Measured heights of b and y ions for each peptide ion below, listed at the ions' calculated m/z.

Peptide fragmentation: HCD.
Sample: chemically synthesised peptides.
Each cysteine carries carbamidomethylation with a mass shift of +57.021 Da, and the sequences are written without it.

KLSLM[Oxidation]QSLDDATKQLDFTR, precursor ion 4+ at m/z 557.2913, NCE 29
(655.323 : 100) (y11²⁺)
(711.865 : 42) (y12²⁺)
(597.809 : 32) (y10²⁺)
(442.302 : 26) (b4)
(755.381 : 25) (y13²⁺)
(540.296 : 20) (y9²⁺)
(423.235 : 17) (y3)
(779.405 : 17) (y6)
(402.718 : 16) (b7²⁺)
(538.262 : 15) (y4)
(589.338 : 15) (b5)
(295.173 : 14) (b5²⁺)
(651.346 : 13) (y5)
(804.428 : 12) (b7)
(504.777 : 11) (y8²⁺)
(717.396 : 8) (b6)
(819.410 : 8) (y14²⁺)
(454.253 : 7) (y7²⁺)
(175.119 : 5) (y1)
(242.186 : 5) (b2)
(907.500 : 5) (y7)
(359.202 : 4) (b6²⁺)
(276.167 : 3) (y2)
(329.218 : 2) (b3)
(595.621 : 2) (y15³⁺)
(788.406 : 2) (b14²⁺)
(917.512 : 2) (b8)
(1008.547 : 2) (y8)
(574.287 : 1) (b10²⁺)
(633.316 : 1) (y16³⁺)

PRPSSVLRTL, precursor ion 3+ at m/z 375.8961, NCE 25
(502.335 : 100) (y4)
(525.278 : 46) (b5)
(389.251 : 20) (y3)
(601.403 : 18) (y5)
(254.161 : 15) (b2)
(624.346 : 11) (b6)
(688.435 : 11) (y6)
(438.246 : 9) (b4)
(132.102 : 5) (y1)
(251.671 : 5) (y4²⁺)
(263.143 : 4) (b5²⁺)
(514.814 : 4) (y9²⁺)
(301.205 : 3) (y5²⁺)
(312.677 : 3) (b6²⁺)
(497.793 : 3) (b9²⁺)
(775.467 : 3) (y7)
(219.627 : 2) (b4²⁺)
(233.150 : 2) (y2)
(436.764 : 2) (y8²⁺)
(447.269 : 1) (b8²⁺)

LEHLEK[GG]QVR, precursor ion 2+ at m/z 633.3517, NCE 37
(886.510 : 100) (y6)
(773.426 : 80) (y5)
(512.288 : 62) (y7²⁺)
(380.193 : 39) (b3)
(644.384 : 32) (y4)
(1023.569 : 29) (y7)
(175.119 : 20) (y1)
(402.246 : 8) (y3)
(576.810 : 6) (y8²⁺)
(622.320 : 5) (b5)
(243.134 : 4) (b2)
(274.187 : 4) (y2)
(1152.612 : 4) (y8)
(493.277 : 3) (b4)

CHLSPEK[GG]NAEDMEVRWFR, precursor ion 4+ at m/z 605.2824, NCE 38
(669.817 : 100) (y10²⁺)
(726.838 : 99) (y11²⁺)
(298.097 : 97) (b2)
(512.263 : 77) (y7²⁺)
(498.213 : 67) (b4)
(411.181 : 61) (b3)
(634.298 : 61) (y9²⁺)
(175.119 : 40) (y1)
(569.777 : 40) (y8²⁺)
(382.222 : 37) (y5²⁺)
(724.308 : 18) (b6)
(508.267 : 16) (y3)
(847.907 : 13) (y12²⁺)
(322.187 : 7) (y2)
(255.150 : 6) (y5³⁺)
(763.436 : 6) (y5)
(912.428 : 6) (y13²⁺)
(966.446 : 6) (b7)

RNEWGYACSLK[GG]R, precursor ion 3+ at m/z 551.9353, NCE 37
(643.295 : 100) (b5)
(777.404 : 59) (y5)
(617.373 : 51) (y4)
(806.358 : 40) (b6)
(848.441 : 38) (y6)
(175.119 : 19) (y1)
(877.395 : 18) (b7)
(530.341 : 17) (y3)
(417.257 : 15) (y2)
(586.273 : 8) (b4)
(1068.526 : 4) (y8)
(1011.504 : 3) (y7)
(322.151 : 2) (b5²⁺)
(389.205 : 2) (y5²⁺)
(1037.426 : 2) (b8)
(293.640 : 1) (b4²⁺)

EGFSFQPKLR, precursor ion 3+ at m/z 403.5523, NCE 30
(513.351 : 100) (y4)
(438.259 : 47) (y7²⁺)
(641.409 : 16) (y5)
(394.742 : 14) (y6²⁺)
(175.119 : 8) (y1)
(257.179 : 7) (y4²⁺)
(288.203 : 5) (y2)
(511.793 : 5) (y8²⁺)
(416.298 : 4) (y3)
(788.478 : 4) (y6)
(875.510 : 4) (y7)
(321.208 : 3) (y5²⁺)
(540.303 : 2) (y9²⁺)
(187.071 : 1) (b2)

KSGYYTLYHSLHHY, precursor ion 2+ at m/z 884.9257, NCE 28
(319.140 : 100) (y2)
(794.389 : 70) (b13²⁺)
(820.878 : 37) (y13²⁺)
(956.437 : 35) (y7)
(456.199 : 26) (y3)
(793.374 : 26) (y6)
(1170.569 : 26) (y9)
(777.362 : 20) (y12²⁺)
(656.315 : 19) (y5)
(1450.711 : 19) (b12)
(725.859 : 17) (b12²⁺)
(813.414 : 17) (b7)
(1113.536 : 17) (b9)
(976.477 : 15) (b8)
(1069.521 : 15) (y8)
(1333.632 : 15) (y10)
(436.219 : 11) (b4)
(599.282 : 11) (b5)
(1200.568 : 10) (b10)
(1313.652 : 9) (b11)
(569.283 : 8) (y4)
(700.330 : 8) (b6)
(657.330 : 7) (b11²⁺)
(216.134 : 5) (b2)
(748.852 : 5) (y11²⁺)
(667.320 : 4) (y10²⁺)

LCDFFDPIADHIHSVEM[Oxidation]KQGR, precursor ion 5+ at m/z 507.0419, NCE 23
(578.630 : 100) (y15³⁺)
(508.584 : 46) (y13³⁺)
(536.217 : 26) (b4)
(546.279 : 20) (y14³⁺)
(616.972 : 14) (y16³⁺)
(798.313 : 13) (b6)
(389.149 : 11) (b3)
(683.286 : 11) (b5)
(762.373 : 11) (y13²⁺)
(274.122 : 6) (b2)
(318.168 : 4) (y5²⁺)
(484.905 : 4) (y12³⁺)
(544.269 : 4) (y9²⁺)
(446.563 : 3) (y11³⁺)
(669.341 : 3) (y11²⁺)
(360.199 : 2) (y3)
(475.740 : 2) (y8²⁺)
(665.995 : 2) (y17³⁺)
(726.854 : 2) (y12²⁺)
(818.915 : 2) (y14²⁺)
(764.372 : 1) (y6)
(895.365 : 1) (b7)